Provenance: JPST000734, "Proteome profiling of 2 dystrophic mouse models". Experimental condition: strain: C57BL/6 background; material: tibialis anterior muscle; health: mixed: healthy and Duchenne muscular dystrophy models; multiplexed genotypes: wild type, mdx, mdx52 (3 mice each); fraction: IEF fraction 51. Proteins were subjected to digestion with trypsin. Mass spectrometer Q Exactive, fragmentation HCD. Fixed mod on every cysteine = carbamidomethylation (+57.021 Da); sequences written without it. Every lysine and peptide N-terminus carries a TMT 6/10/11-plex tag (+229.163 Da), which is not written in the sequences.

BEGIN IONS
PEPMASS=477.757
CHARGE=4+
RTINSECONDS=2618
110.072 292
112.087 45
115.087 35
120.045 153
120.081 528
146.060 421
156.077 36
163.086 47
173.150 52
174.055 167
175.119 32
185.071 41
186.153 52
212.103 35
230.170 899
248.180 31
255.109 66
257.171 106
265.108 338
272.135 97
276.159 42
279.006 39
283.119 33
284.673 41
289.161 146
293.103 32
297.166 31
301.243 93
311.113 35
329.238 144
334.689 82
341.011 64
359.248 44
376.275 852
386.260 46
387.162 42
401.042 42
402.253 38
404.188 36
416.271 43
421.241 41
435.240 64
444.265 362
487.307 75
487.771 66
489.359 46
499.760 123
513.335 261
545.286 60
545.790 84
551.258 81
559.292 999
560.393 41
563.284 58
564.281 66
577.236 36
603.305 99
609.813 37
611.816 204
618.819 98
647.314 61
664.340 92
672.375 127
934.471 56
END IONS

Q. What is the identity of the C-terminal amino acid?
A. Residue: lysine (K).

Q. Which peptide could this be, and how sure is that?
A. {"VDDLFDRDW[Trp->Kynurenin]HK": "probable"}

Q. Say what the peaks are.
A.
110.072,Imm-H
112.087,Imm-R-NH3
120.081,Imm-F
230.170,cleaved tag
257.171,y2++
272.135,DR internal
301.243,a1+
329.238,b1+
359.248,y1-NH3+
376.275,y1+
387.162,DRD internal
416.271,a2+
444.265,b2+
487.771,y5++
513.335,y2+
545.286,y6++
545.790,b7++
559.292,b3+
577.236,DRDW[Trp->Kynurenin] internal
603.305,b8++
609.813,y7-H2O++
618.819,y7++
672.375,b4+
934.471,b6+

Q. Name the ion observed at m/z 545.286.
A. m/z 545.286 = y6++; the last 6 residues (DRDWHK), charge 2+.

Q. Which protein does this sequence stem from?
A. Collagen, type XXII, alpha 1 (Col22a1, E9Q7P1), residues 365 to 375.